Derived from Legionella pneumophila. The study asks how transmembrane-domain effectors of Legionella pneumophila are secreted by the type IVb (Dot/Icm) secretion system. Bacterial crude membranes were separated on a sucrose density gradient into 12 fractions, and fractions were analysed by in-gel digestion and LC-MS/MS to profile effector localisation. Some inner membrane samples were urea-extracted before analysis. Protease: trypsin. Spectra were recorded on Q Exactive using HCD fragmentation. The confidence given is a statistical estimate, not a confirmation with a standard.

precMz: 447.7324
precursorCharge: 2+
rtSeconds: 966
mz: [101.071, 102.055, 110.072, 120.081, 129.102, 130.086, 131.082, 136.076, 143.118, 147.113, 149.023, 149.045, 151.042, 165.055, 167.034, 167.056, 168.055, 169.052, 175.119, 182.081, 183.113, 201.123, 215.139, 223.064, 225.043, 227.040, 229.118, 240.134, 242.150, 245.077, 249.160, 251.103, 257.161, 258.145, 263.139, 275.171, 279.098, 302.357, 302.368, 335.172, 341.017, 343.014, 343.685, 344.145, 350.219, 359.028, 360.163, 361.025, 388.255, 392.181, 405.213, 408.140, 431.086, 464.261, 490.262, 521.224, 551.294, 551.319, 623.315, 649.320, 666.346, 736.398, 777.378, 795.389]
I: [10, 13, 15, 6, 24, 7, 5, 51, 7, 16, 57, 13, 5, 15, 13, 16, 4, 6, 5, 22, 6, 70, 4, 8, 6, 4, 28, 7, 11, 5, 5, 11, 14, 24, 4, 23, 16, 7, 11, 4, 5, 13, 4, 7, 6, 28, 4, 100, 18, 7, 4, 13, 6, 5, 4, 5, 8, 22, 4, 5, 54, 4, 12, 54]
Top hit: VEDYLQK
Conf.: confident, 99%
Chemical formula: C40H63N9O14 | Precursor mass error: +0.9 ppm | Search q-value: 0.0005 | Peptide ends: one end was not made by the enzyme
Identified fragments: 101.071: immonium Q; 102.055: immonium E; 129.102: y1-H2O+; 130.086: y1-NH3+; 136.076: immonium Y; 147.113: y1+; 201.123: a2+; 229.118: b2+; 242.150: internal LQ; 245.077: internal ED; 251.103: internal DY-CO; 257.161: y2-H2O+; 258.145: y2-NH3+; 275.171: y2+; 279.098: internal DY; 344.145: b3+; 388.255: y3+; 392.181: internal DYL; 405.213: internal YLQ; 408.140: internal EDY; 521.224: internal EDYL; 551.319: y4+; 649.320: y5-NH3+; 666.346: y5+; 777.378: y6-H2O+; 795.389: y6+